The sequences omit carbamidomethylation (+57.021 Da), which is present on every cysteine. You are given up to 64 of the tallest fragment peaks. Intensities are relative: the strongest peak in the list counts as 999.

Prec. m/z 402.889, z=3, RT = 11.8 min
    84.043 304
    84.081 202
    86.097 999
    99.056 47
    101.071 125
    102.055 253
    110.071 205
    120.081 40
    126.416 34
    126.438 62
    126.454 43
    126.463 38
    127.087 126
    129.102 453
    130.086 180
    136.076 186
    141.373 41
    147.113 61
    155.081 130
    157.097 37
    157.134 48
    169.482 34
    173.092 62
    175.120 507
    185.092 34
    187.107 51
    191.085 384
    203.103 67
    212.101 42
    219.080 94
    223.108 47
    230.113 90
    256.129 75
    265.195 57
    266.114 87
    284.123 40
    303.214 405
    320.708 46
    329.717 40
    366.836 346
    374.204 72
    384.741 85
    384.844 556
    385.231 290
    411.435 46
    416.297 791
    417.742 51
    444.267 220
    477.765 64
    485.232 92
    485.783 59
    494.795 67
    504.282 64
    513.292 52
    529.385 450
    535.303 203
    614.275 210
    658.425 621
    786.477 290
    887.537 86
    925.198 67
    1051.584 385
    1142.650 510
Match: M[Oxidation]ATTQELIKR [0.99]
Modifications: oxidation on M1
Chemical formula: C50H91N15O17S
Calculated mass: 1205.6438 Da
Intensity explained: 62%
Bonds covered: 8 of 9
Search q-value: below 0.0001
Stretches of unproven order: M1-A2
Fragment ions: immonium E-H2O (84.043), immonium K-NH3 (84.081), immonium L/I (86.097), immonium Q (101.071), immonium E (102.055), b2-CH4SO (155.081), int(AT) (173.092), y1 (175.120), int(TT-H2O) (185.092), a2 (191.085), int(TT) (203.103), int(TQ-H2O) (212.101), b2 (219.080), int(TQ) (230.113), b3-CH4SO (256.129), y4 2+ (265.195), y2 (303.214), y5-H2O 2+ (320.708), y5 2+ (329.717), y6-H2O 2+ (384.741), y6-NH3 2+ (385.231), y3 (416.297), y7 2+ (444.267), y8-H2O 2+ (485.783), y8 2+ (494.795), y4 (529.385), b6-CH4SO (614.275), y5 (658.425), y6 (786.477), y7 (887.537)

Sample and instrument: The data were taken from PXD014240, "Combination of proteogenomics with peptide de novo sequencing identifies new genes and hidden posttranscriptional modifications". In terms of species, the sample is from Sordaria macrospora. Conditions of this sample: strain: R19027 (wild type); genotype: wild type; genome: PRJNA391581; material: mycelium; time: 7 days; medium: BMM liquid medium; method: trypsin digestion, pH 8. Digestion was done with trypsin.